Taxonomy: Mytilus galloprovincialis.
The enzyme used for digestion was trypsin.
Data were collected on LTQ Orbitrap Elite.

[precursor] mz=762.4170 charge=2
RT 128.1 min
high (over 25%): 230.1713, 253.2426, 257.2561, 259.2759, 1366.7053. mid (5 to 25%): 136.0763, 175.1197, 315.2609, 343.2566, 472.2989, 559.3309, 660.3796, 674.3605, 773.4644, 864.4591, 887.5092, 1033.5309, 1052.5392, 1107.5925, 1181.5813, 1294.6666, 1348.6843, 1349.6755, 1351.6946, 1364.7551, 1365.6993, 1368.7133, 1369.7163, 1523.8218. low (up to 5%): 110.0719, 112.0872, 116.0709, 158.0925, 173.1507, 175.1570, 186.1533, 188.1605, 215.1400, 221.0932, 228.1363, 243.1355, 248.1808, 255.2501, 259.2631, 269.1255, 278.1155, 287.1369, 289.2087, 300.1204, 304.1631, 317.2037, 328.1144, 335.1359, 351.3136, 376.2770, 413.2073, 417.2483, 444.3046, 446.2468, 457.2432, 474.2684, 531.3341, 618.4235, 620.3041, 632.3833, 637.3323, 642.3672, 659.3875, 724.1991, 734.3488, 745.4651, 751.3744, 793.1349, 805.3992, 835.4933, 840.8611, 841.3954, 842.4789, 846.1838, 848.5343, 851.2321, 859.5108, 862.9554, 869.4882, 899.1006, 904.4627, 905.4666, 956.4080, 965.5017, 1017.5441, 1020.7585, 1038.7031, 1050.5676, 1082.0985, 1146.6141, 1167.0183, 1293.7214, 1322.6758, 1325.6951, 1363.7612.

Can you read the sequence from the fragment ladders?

Precursor neutral mass is 1522.819 Da (m/z 762.4170, charge state 2+).

y series, reading in from the C-terminus, initial value water plus a proton (19.018):
y1 175.1197: +156.1019 = R
y2 304.1631: +129.0434 = E
y3 417.2483: +113.0852 = L/I
y4 474.2684: +57.0201 = G
y5 637.3323: +163.0639 = Y
y6 751.3744: +114.0421 = N
y7 864.4591: +113.0847 = L/I
y8 965.5017: +101.0426 = T
y9 1052.5392: +87.0375 = S
y10 1181.5813: +129.0421 = E
Delta (MH+ - last y): 342.25 = L/I with the terminal +229.16

b ions: N-terminus first, starting mass one proton (1.007):
b1 343.2566: +342.2493 = L/I with the terminal +229.16
b2 472.2989: +129.0423 = E
b3 559.3309: +87.0320 = S
b4 660.3796: +101.0487 = T
b5 773.4644: +113.0848 = L/I
b6 887.5092: +114.0448 = N
b7 1050.5676: +163.0584 = Y
b8 1107.5925: +57.0249 = G
MH+ minus water minus the last b ion: 398.22 = residues left unassigned

The matching peptide is (tmt)-LESTLNYGLER; 1522.819 Da is its calculated mass. The masses do not tell L from I, so that choice is not read from the ladders.

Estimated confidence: secure, 99%
Identified fragments:
112.0872,immonium R-NH3
136.0763,immonium Y
158.0925,y1-NH3
175.1197,y1
230.1713,cleaved tag
287.1369,y2-NH3
304.1631,y2
315.2609,a1
335.1359,internal-NYG
343.2566,b1
417.2483,y3
444.3046,a2
457.2432,y4-NH3
472.2989,b2
474.2684,y4
531.3341,a3
559.3309,b3
620.3041,y5-NH3
632.3833,a4
637.3323,y5
642.3672,b4-H2O
660.3796,b4
734.3488,y6-NH3
745.4651,a5
751.3744,y6
773.4644,b5
859.5108,a6
864.4591,y7
869.4882,b6-H2O
887.5092,b6
965.5017,y8
1050.5676,b7
1052.5392,y9
1107.5925,b8
1181.5813,y10